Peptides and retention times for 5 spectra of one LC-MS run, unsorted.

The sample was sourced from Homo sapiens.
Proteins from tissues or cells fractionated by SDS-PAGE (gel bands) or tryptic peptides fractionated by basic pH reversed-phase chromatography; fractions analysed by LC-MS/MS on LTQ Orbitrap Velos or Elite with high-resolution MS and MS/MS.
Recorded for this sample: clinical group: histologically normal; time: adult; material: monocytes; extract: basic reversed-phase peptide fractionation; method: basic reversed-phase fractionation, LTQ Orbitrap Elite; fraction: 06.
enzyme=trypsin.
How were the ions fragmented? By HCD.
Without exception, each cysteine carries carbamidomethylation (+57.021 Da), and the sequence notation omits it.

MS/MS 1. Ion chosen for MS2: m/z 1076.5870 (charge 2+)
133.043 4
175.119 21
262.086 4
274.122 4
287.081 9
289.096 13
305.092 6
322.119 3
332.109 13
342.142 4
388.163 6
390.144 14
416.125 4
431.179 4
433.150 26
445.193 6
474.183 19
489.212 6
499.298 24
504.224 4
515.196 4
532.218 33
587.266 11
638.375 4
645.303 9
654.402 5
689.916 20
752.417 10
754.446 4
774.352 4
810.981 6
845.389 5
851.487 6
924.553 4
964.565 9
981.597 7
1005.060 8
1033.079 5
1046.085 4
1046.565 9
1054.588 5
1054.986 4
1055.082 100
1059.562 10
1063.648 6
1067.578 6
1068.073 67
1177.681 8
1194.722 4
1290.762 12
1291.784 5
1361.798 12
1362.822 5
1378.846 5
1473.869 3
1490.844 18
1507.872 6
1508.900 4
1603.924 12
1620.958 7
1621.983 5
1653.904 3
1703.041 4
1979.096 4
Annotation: 175.12 y1 +R, 499.30 y4 +PNI, 981.60 y8, 1194.72 y10 +NV, 654.40 y11^2 +L, 1378.85 y12 +A, 689.92 y12^2, 1507.87 y13 +E, 754.45 y13^2, 1620.96 y14 +L, 810.98 y14^2, 924.55 y16^2 +QV, 305.09 b2 +[Carbamyl]-TC, 433.15 b3 +Q, 532.22 b4 +V, 645.30 b5 +L, 774.35 b6 +E, 845.39 b7 +A, 1653.90 b14, 638.38 y5-NH3, 752.42 y6-NH3, 851.49 y7-NH3, 964.57 y8-NH3, 1063.65 y9-NH3, 1177.68 y10-NH3, 1290.76 y11-NH3, 1361.80 y12-NH3, 1490.84 y13-NH3, 1603.92 y14-NH3, 287.08 b2-H2O, 416.13 b3-NH3, 515.20 b4-NH3, 504.22 a4, 1067.58 parent-H2O^2, 1068.07 parent-NH3^2, 289.10 internal CQ, 388.16 internal CQV, 133.04 immonium C(cam)
Proposed peptide: [Carbamyl]-TCQVLEALNVLVNRPNIR
Confidence: almost certain, 99%
Also possible: none in contention
Elution time: 78.1 minutes

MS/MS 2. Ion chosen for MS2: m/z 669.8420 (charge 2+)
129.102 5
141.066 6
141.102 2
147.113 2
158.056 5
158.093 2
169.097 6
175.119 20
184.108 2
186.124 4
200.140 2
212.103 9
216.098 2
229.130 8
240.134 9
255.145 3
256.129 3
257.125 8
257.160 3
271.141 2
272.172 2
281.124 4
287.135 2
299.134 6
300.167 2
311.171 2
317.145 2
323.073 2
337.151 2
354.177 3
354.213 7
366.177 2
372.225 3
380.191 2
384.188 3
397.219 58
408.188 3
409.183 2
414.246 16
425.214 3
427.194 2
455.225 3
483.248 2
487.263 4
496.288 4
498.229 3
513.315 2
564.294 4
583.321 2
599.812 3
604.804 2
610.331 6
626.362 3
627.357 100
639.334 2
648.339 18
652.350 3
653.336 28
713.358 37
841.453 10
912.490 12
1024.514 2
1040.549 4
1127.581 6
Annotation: 175.12 y1 +R, 272.17 y2 +P, 487.26 y4 +SQ, 713.36 y6 +PE, 841.45 y7 +K, 912.49 y8 +A, 1040.55 y9 +Q, 1127.58 y10 +S, 564.29 y10^2, 599.81 y11^2 +A, 141.07 b1 +[Carbamyl]-P, 212.10 b2 +A, 299.13 b3 +S, 427.19 b4 +Q, 498.23 b5 +A, 158.09 y1-NH3, 255.15 y2-NH3, 281.12 b3-H2O, 409.18 b4-H2O, 184.11 a2, 271.14 a3, 287.14 internal ASQ
Proposed peptide: [Carbamyl]-PASQAKPESQPR
Confidence: almost certain, 99%
Also possible: none in contention
Elution time: 12.6 minutes

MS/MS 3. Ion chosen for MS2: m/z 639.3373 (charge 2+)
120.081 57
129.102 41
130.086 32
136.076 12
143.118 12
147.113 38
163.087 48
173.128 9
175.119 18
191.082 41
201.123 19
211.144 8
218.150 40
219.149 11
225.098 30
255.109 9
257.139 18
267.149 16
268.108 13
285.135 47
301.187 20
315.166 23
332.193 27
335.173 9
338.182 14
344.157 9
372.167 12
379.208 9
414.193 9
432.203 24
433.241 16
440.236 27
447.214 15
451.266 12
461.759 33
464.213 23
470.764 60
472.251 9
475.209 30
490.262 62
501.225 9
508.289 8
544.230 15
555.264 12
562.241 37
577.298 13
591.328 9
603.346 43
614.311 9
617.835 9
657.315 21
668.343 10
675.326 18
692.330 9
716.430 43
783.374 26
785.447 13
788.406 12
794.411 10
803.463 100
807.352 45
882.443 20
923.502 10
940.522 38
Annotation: 147.11 y1 +K, 218.15 y2 +A, 332.19 y3 +N, 433.24 y4 +T, 490.26 y5 +G, 603.35 y6 +L, 716.43 y7 +L, 803.46 y8 +S, 940.52 y9 +H, 470.76 y9^2, 191.08 b1 +[Carbamyl]-F, 475.21 b3 +FH, 562.24 b4 +S, 675.33 b5 +L, 788.41 b6 +L, 129.10 y1-H2O, 130.09 y1-NH3, 201.12 y2-NH3, 315.17 y3-NH3, 472.25 y5-H2O, 785.45 y8-H2O, 923.50 y9-NH3, 461.76 y9-H2O^2, 544.23 b4-H2O, 657.32 b5-H2O, 163.09 a1, 447.21 a3, 225.10 internal HS, 257.14 internal FH-CO, 285.14 internal FH, 338.18 internal HSL, 344.16 internal GTNA, 372.17 internal FHS, 451.27 internal HSLL, 120.08 immonium F
Proposed peptide: [Carbamyl]-FFHSLLGTNAK
Confidence: almost certain, 99%
Also possible: none in contention
Elution time: 63.7 minutes

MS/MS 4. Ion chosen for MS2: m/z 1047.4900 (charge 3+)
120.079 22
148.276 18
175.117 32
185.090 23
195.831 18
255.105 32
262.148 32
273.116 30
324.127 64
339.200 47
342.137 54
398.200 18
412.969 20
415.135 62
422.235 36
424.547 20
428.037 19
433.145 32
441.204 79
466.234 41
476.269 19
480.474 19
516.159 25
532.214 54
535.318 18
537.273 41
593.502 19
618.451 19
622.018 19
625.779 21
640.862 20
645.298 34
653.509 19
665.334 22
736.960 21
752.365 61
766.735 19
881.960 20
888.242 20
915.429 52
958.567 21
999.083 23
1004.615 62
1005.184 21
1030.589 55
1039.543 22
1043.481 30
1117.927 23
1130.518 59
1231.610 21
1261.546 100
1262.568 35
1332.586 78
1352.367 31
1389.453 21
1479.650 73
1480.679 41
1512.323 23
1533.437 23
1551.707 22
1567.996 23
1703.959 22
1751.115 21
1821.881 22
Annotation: 175.12 y1 +R, 262.15 y2 +S, 466.23 y4 +GF, 537.27 y5 +A, 665.33 y6 +Q, 752.37 y7 +S, 915.43 y8 +Y, 1043.48 y9 +Q, 1130.52 y10 +S, 1261.55 y11 +M, 1332.59 y12 +A, 1479.65 y13 +F, 273.12 b3 +[Carbamyl]-AGT, 433.15 b4 +C, 532.21 b5 +V, 645.30 b6 +L, 255.11 b3-H2O, 415.14 b4-H2O, 339.20 internal PLQ, 120.08 immonium F
Proposed peptide: [Carbamyl]-AGTCVLEYATPLQTLFAMSQYSQAGFSR
Confidence: highly likely, 90%
Also possible: none in contention
Elution time: 86.0 minutes

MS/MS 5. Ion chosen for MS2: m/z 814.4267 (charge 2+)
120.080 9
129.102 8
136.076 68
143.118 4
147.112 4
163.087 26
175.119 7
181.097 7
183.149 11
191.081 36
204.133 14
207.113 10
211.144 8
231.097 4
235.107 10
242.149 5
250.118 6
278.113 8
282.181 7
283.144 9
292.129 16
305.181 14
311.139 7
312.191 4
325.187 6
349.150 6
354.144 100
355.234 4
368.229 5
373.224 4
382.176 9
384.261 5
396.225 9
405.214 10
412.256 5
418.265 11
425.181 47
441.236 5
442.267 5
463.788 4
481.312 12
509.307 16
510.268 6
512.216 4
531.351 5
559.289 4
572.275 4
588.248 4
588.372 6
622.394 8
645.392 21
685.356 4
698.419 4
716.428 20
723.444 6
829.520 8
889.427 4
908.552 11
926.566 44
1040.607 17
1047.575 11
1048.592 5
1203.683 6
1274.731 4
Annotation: 147.11 y1 +K, 204.13 y2 +G, 305.18 y3 +T, 418.27 y4 +L, 531.35 y5 +L, 588.37 y6 +G, 645.39 y7 +G, 716.43 y8 +A, 829.52 y9 +L, 926.57 y10 +P, 463.79 y10^2, 1040.61 y11 +N, 191.08 b1 +[Carbamyl]-F, 354.14 b2 +Y, 425.18 b3 +A, 588.25 b4 +Y, 129.10 y1-H2O, 698.42 y8-H2O, 908.55 y10-H2O, 163.09 a1, 183.15 internal PL-CO, 207.11 internal YA-CO, 211.14 internal PL, 235.11 internal YA, 242.15 internal LAG, 250.12 internal YN-CO, 278.11 internal YN, 282.18 internal PLA, 325.19 internal NPL, 349.15 internal AYN, 396.23 internal NPLA, 509.31 internal PLAGGL, 512.22 internal YAYN, 120.08 immonium F, 136.08 immonium Y
Proposed peptide: [Carbamyl]-FYAYNPLAGGLLTGK
Confidence: almost certain, 99%
Also possible: none in contention
Elution time: 77.4 minutes